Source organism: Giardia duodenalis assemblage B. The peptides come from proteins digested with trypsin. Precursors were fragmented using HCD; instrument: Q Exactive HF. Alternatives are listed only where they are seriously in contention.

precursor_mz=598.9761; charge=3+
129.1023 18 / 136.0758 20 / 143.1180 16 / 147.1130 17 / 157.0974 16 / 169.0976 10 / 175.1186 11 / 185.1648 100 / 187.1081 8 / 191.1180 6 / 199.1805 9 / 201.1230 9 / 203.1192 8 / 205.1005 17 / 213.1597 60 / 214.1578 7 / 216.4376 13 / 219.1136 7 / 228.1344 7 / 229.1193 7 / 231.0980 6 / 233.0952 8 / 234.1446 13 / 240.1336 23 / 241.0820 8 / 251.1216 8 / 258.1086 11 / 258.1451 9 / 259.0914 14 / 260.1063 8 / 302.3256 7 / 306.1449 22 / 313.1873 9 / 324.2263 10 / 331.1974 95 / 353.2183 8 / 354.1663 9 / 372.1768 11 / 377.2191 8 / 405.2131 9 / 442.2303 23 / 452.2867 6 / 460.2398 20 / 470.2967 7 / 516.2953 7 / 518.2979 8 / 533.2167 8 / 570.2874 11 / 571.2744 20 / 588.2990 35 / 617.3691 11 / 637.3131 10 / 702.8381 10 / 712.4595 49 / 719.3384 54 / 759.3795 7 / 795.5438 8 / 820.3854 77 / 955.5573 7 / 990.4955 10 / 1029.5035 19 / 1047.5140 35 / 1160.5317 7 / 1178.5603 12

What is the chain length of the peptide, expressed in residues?
It contains 17 residues.

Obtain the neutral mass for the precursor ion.
The expression (m/z − 1.00728) × 3 evaluates to 1793.906 Da.

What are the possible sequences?
LVVSAFMGGLTMQEPSK [very high]

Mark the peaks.
129.1023 is y1-H2O | 147.1130 is y1 | 157.0974 is y3-H2O(2+) | 169.0976 is internal-VS-H2O | 185.1648 is a2 | 187.1081 is internal-VS | 191.1180 is internal-AF-CO | 205.1005 is internal-TM-CO | 213.1597 is b2 | 219.1136 is internal-AF | 228.1344 is internal-GGL | 233.0952 is internal-TM | 234.1446 is y2 | 240.1336 is internal-VSA-H2O | 258.1086 is internal-QE | 258.1451 is internal-VSA | 260.1063 is internal-MQ | 306.1449 is internal-SAF | 313.1873 is y3-H2O | 331.1974 is y3 | 405.2131 is internal-VSAF | 442.2303 is y4-H2O | 452.2867 is b5-H2O | 460.2398 is y4 | 470.2967 is b5 | 570.2874 is y5-H2O | 571.2744 is y5-NH3 | 588.2990 is y5 | 617.3691 is b6 | 719.3384 is y6 | 820.3854 is y7 | 990.4955 is y9 | 1029.5035 is y10-H2O | 1047.5140 is y10 | 1178.5603 is y11